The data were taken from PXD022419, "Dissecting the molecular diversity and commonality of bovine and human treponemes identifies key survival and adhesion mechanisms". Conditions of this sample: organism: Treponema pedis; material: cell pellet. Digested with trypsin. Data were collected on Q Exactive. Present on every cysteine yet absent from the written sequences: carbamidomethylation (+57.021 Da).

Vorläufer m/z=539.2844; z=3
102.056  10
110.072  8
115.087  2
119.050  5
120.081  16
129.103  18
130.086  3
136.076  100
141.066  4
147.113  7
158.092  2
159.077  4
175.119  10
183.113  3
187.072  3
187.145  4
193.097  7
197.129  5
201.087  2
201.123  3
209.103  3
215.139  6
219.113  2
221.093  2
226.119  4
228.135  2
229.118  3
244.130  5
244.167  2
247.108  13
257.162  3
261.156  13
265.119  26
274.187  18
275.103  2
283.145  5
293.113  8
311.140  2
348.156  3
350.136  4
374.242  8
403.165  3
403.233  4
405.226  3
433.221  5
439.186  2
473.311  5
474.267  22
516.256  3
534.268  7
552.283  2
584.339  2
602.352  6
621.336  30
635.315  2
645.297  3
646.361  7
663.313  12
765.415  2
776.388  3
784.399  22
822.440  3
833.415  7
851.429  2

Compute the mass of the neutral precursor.
1614.831 Da, calculated as (m/z − 1.00728) × 3.

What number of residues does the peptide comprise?
A total of 14 residues.

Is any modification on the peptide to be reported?
No, nothing to report.

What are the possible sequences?
ELAHTELGYEVLNK
How sure: almost certain, 99%

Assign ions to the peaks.
immonium Y (136.076); int(YE-CO) (265.119); y1-H2O (129.103); y2 (261.156); b6-H2O (663.313); a1 (102.056); immonium H (110.072); y3 (374.242); int(YE) (293.113); y1 (147.113); int(GY-CO) (193.097); b8-H2O (833.415); b5-H2O (534.268); a2 (215.139); y5 (602.352); b4-H2O (433.221); y4 (473.311); y2-NH3 (244.130); int(GYE) (350.136); b4 2+ (226.119); int(EV-CO) (201.123); y1-NH3 (130.086); y7 (822.440); int(EV) (229.118); b7-H2O (776.388); int(AH) (209.103); int(LN) (228.135); b8 (851.429); b5 (552.283); y6 (765.415); int(GY) (221.093); int(YE-H2O) (275.103); y5-H2O (584.339)

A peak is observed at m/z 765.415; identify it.
Peak m/z 765.415 -> y6: the last 6 residues (YEVLNK), charge 1+.